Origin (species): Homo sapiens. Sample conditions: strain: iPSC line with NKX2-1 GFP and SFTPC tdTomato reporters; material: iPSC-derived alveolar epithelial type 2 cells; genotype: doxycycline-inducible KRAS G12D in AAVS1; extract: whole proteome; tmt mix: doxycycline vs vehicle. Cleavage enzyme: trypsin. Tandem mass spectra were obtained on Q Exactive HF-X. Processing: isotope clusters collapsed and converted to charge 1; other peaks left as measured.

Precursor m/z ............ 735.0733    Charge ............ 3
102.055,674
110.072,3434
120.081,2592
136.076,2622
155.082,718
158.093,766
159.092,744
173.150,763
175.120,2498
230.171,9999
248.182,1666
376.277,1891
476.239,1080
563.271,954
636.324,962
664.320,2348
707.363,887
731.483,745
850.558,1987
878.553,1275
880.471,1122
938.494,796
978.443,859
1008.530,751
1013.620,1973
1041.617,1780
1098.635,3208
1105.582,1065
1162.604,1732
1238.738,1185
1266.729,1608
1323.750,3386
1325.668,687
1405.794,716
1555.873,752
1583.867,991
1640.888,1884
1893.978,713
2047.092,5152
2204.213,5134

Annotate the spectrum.
y1+ +R 175.120
y8+ 880.471
y10+ +AG 1008.530
y11+ +P 1105.582
y12+ +G 1162.604
y13+ +Y 1325.668
b3+ +[TMT6plex]-GSK[TMT6plex] 731.483
b4+ +F 878.553
b5+ +Y 1041.617
b6+ +G 1098.635
b8+ +PA 1266.729
b9+ +G 1323.750
b11+ +PY 1583.867
b12+ +G 1640.888
y1-NH3+ 158.093
a4+ 850.558
a5+ 1013.620
a8+ 1238.738
a11+ 1555.873
immonium F 120.081
immonium Y 136.076
cleaved tag 230.171

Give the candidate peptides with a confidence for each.
[TMT6plex]-GSK[TMT6plex]FYGPAGPYGIFAGR, very high

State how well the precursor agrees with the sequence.
The calculated m/z comes out at 735.0737, for an error of -0.5 ppm.

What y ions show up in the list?
y1, y8, y10, y11, y12 and y13.